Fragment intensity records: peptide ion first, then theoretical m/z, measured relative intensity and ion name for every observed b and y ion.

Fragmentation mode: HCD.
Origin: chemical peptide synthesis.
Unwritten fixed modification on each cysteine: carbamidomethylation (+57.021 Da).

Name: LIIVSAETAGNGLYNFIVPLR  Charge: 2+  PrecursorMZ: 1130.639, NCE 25
175.119 4 y1
227.175 5 b2
340.259 12 b3
385.256 100 y3
439.328 3 b4
484.324 33 y4
597.408 10 y5
744.477 7 y6
827.487 4 b8
858.520 13 y7
898.524 3 b9
955.546 4 b10
1021.583 15 y8
1069.589 3 b11
1126.610 4 b12
1191.688 16 y10
1305.731 11 y11
1362.753 34 y12
1433.790 20 y13
1534.838 18 y14
1663.869 13 b16
1734.917 4 y16
1821.949 9 y17
1876.021 4 b18

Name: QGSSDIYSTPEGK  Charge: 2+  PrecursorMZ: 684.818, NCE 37
147.113 10 y1
186.087 12 b2
204.134 43 y2
273.119 5 b3
333.177 8 y3
430.230 100 y4
475.178 3 b5
531.277 15 y5
618.309 20 y6
781.373 31 y7
894.457 8 y8
1009.484 5 y9
1096.516 3 y10
1183.548 3 y11
1240.569 3 y12

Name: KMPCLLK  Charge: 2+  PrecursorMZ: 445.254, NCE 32
147.113 13 y1
260.143 8 b2
260.197 6 y2
315.686 9 y5²⁺
373.281 10 y3
517.226 4 b4
533.312 8 y4
630.364 100 y5
743.394 3 b6
761.405 20 y6

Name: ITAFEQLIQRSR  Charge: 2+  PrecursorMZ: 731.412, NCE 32
175.119 44 y1
215.139 30 b2
262.151 24 y2
286.176 12 b3
386.743 3 y6²⁺
418.252 4 y3
433.245 11 b4
450.772 100 y7²⁺
515.294 12 y8²⁺
546.311 13 y4
562.287 11 b5
588.828 26 y9²⁺
624.346 53 y10²⁺
659.395 16 y5
674.870 55 y11²⁺
690.346 20 b6
772.479 16 y6
803.430 17 b7
900.537 18 y7
1029.580 16 y8
1044.572 3 b9
1176.648 7 y9
1200.674 13 b10
1247.686 9 y10
1287.706 21 b11

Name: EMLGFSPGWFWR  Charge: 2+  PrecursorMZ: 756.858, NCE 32
175.119 11 y1
261.090 35 b2
361.198 7 y2
374.174 3 b3
424.714 14 y6²⁺
431.196 3 b4
468.230 5 y7²⁺
508.267 13 y3
578.264 2 b5
626.817 1 y10²⁺
694.346 7 y4
751.367 11 y5
848.420 100 y6
935.452 74 y7
1082.521 26 y8
1139.542 80 y9
1252.626 29 y10

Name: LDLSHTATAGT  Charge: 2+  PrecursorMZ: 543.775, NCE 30
120.066 100 y1
177.087 77 y2
229.118 49 b2
248.124 5 y3
342.202 5 b3
349.172 5 y4
420.217 16 b8²⁺
429.234 4 b4
455.735 4 b9²⁺
484.246 4 b10²⁺
566.293 16 b5
658.315 7 y7
667.341 21 b6
738.378 33 b7
745.348 9 y8
839.426 47 b8
858.432 21 y9
910.463 46 b9
967.484 46 b10
973.458 18 y10

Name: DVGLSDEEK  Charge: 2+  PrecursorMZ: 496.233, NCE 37
147.113 14 y1
215.103 41 b2
272.124 24 b3
276.155 26 y2
405.198 16 y3
520.225 16 y4
607.257 53 y5
720.341 12 y6
777.362 100 y7

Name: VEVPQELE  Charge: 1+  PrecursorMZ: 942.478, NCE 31
148.060 8 y1
229.118 23 b2
261.145 4 y2
328.187 6 b3
390.187 4 y3
425.239 2 b4
518.246 5 y4
553.298 2 b5
615.298 100 y5
682.341 6 b6
714.367 10 y6
795.425 2 b7

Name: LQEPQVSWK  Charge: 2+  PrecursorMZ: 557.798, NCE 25
147.113 4 y1
242.150 100 b2
333.192 4 y2
371.193 44 b3
372.706 8 y6²⁺
420.224 16 y3
501.256 15 y8²⁺
519.293 5 y4
647.351 2 y5
695.372 4 b6
744.404 98 y6
873.446 98 y7
1001.505 4 y8